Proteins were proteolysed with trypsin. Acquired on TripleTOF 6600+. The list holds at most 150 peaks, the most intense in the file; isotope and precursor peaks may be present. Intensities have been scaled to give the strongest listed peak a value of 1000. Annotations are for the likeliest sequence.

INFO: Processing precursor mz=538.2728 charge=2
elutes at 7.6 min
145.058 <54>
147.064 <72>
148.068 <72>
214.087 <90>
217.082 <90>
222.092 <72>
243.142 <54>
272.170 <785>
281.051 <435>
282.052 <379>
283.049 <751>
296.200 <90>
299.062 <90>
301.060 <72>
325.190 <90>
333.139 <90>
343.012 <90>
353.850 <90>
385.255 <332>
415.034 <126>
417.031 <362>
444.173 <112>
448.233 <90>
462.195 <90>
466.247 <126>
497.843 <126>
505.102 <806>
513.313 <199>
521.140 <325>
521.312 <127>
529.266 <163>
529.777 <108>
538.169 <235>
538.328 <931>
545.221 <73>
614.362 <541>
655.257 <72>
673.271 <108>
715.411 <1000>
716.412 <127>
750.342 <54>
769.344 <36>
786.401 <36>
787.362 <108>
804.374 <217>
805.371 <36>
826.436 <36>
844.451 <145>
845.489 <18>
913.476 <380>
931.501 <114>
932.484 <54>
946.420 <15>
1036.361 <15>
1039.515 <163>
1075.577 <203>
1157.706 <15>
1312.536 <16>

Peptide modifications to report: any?
Negative.

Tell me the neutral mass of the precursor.
The expression (m/z − 1.00728) × 2 evaluates to 1074.531 Da.

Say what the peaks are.
272.17: y2+; 385.26: y3+; 513.31: y4+; 614.36: y5+; 715.41: y6+; 844.45: y7+; 466.25: y8++; 804.37: b8+; 826.44: y7-H2O+; 913.48: y8-H2O+; 214.09: b3-H2O+; 444.17: b5-H2O+; 545.22: b6-H2O+; 673.27: b7-H2O+; 529.27: precursor-H2O++; 217.08: internal SE; 716.41: y6+ isotope; 805.37: b8+ isotope

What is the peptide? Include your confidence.
GSSETTQIPR, 0.99

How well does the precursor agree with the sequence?
theoretical_mz=538.2726; error=+0.5 ppm.

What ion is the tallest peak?
The peak at m/z 715.411 is assigned to y6+, which represents the last 6 residues (TTQIPR), charge 1+.